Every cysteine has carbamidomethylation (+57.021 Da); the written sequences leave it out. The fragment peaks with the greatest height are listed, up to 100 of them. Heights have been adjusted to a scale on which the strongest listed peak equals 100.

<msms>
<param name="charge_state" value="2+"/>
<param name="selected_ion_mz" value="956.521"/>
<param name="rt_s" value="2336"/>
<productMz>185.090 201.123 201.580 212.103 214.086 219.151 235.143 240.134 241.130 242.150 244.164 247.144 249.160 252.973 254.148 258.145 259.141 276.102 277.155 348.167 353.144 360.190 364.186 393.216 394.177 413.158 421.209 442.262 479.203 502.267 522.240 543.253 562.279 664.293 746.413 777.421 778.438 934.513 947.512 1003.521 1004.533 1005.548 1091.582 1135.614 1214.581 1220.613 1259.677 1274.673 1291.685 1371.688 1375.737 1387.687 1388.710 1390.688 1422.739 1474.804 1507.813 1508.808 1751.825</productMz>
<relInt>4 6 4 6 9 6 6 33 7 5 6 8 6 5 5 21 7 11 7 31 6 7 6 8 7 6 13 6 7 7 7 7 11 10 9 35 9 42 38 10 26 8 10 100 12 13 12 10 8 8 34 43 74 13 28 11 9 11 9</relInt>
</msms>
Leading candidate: GSLYVTRPSLQGYITTR (prob. 90%)
Mods: none; Molecular formula: C85H138N24O26; Intensity explained: 46%; Cleavages seen: 5 of 16; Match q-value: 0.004
Annotation:
* 185.090 = internal-PS
* 201.123 = internal-SL
* 240.134 = b3-H2O
* 242.150 = internal-LQ
* 249.160 = internal-LY-CO
* 258.145 = b3
* 259.141 = y2-NH3
* 277.155 = internal-LY
* 360.190 = y3-NH3
* 364.186 = internal-SLY
* 393.216 = a4
* 421.209 = b4
* 502.267 = b5-H2O
* 746.413 = y13²⁺
* 777.421 = b7
* 947.512 = precursor-H2O²⁺
* 1135.614 = y10
* 1259.677 = b12
* 1274.673 = y11-NH3
* 1375.737 = y12-NH3
* 1422.739 = b13
* 1474.804 = y13-NH3

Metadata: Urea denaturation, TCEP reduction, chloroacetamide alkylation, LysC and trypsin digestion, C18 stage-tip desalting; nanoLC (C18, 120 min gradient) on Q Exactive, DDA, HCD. Sample conditions: organism: Escherichia coli prey with Bdellovibrio bacteriovorus predator; strain: B. bacteriovorus HD100 Δbd0875 on E. coli S17-1; material: empty bdelloplasts enriched by Percoll gradient; genotype: predator deletion of bd0875 (MIDAS adhesin). Protease: trypsin. Instrument: Q Exactive (fragmentation by HCD).